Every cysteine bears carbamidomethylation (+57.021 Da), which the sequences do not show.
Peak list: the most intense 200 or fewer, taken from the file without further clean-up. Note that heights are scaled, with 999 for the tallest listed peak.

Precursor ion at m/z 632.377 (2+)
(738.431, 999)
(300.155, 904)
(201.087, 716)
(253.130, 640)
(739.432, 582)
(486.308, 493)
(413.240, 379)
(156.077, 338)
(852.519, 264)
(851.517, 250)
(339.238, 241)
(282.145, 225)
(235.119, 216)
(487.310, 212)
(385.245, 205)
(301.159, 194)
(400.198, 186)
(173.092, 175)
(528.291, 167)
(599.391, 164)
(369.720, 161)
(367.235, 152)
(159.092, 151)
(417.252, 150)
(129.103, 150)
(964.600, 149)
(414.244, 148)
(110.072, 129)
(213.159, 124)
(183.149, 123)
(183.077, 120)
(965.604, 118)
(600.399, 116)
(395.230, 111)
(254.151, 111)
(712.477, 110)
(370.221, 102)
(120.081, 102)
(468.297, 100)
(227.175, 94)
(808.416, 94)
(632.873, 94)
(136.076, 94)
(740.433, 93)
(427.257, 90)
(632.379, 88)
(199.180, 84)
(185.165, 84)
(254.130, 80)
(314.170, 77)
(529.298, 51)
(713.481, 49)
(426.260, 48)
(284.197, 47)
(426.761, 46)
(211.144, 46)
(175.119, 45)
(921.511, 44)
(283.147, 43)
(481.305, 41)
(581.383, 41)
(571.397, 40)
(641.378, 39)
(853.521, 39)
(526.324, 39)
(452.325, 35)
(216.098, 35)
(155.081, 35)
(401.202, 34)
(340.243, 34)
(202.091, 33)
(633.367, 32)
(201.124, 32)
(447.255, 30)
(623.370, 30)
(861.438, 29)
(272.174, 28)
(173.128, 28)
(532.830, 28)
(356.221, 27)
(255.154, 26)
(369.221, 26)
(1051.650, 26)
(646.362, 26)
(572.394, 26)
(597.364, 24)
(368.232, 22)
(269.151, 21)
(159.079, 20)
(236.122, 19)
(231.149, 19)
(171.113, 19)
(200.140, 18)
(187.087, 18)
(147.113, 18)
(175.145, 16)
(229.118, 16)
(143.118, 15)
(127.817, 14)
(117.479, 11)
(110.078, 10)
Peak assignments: 110.07 Imm-H, 120.08 Imm-F, 143.12 int. AV-CO, 156.08 y1, 171.11 int. AV, 173.09 a2, 183.08 b2-H2O, 183.15 int. LP-CO, 185.17 int. VI-CO, 199.18 int. IL-CO, 201.09 b2, 202.09 b2+i, 211.14 int. LP, 213.16 int. VI, 227.18 int. IL, 235.12 y2-H2O, 236.12 y2-H2O+i, 253.13 y2, 254.13 y2+i, 282.15 b3-H2O, 283.15 b3-H2O+i, 284.20 int. AVI, 300.16 b3, 301.16 b3+i, 339.24 int. PIK, 340.24 int. PIK+i, 369.72 y6²⁺, 370.22 y6²⁺+i, 385.25 a4, 395.23 b4-H2O, 400.20 y3, 401.20 y3+i, 413.24 b4, 414.24 b4+i, 426.26 y7²⁺, 426.76 y7²⁺+i, 452.33 int. LPIK, 486.31 int. PIKF, 487.31 int. PIKF+i, 526.32 b5, 528.29 y4, 529.30 y4+i, 632.38 parent²⁺, 641.38 y5, 738.43 y6, 739.43 y6+i, 740.43 y6+2i, 851.52 y7, 852.52 y7+i, 853.52 y7+2i, 964.60 y8, 965.60 y8+i
Call: EAVILPIKFPH (prob. 99%)
Elemental formula: C62H98N14O14
Share of listed intensity explained: 79%
Cleavages seen: 9 of 10
Neutral mass: 1262.739 Da
Stretches of unproven order: E1-A2

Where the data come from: The biological material was derived from Homo sapiens. Spectra were acquired by HCD fragmentation.